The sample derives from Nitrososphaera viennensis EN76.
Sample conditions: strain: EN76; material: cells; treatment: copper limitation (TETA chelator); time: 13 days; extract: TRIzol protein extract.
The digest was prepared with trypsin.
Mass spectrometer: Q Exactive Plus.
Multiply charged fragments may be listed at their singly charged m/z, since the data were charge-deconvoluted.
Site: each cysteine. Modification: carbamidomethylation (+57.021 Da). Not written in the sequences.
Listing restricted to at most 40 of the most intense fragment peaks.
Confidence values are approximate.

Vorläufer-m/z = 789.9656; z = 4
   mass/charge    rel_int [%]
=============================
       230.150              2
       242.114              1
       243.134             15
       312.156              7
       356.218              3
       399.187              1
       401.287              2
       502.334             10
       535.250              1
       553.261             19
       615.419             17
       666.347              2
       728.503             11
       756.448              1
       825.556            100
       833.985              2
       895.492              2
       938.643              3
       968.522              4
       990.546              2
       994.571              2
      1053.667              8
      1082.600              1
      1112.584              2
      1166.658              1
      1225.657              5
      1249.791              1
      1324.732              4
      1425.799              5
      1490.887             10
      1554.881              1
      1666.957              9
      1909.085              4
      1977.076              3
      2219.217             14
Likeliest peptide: LELIMRPDGSIVTKIPGSPVDIPLITLIR [99%]
PTMs: none; Chemical formula: C144H250N36O40S; Matched intensity: 92%; Bond coverage: 16 of 28; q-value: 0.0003; From protein: DNA-directed RNA polymerase subunit beta (rpoB, A0A060HG39); Taxon: Nitrososphaera viennensis; Measured neutral mass: 3155.833 Da; Residues the ladder does not order: L1-E2, I4-R6, P7-D8, G9-S10, T13-I15, P16-S18, P19-V20, L27-R29
Fragment matches: y(3)+ = 401.287; y(4)+ = 502.334; y(5)+ = 615.419; y(6)+ = 728.503; y(7)+ = 825.556; y(8)+ = 938.643; y(9)+ = 1053.667; y(11)+ = 1249.791; y(14)+ = 1490.887; b(2)+ = 243.134; b(3)+ = 356.218; b(6)+ = 756.448; b(8)+ = 968.522; b(10)+ = 1112.584; b(11)+ = 1225.657; b(12)+ = 1324.732; b(15)+ = 1666.957; b(15)++ = 833.985; b(21)+ = 2219.217; b(22)++ = 1166.658; int(TK) = 230.150; int(PGS) = 242.114; int(PVD) = 312.156; int(SPVD) = 399.187; int(PGSPVD) = 553.261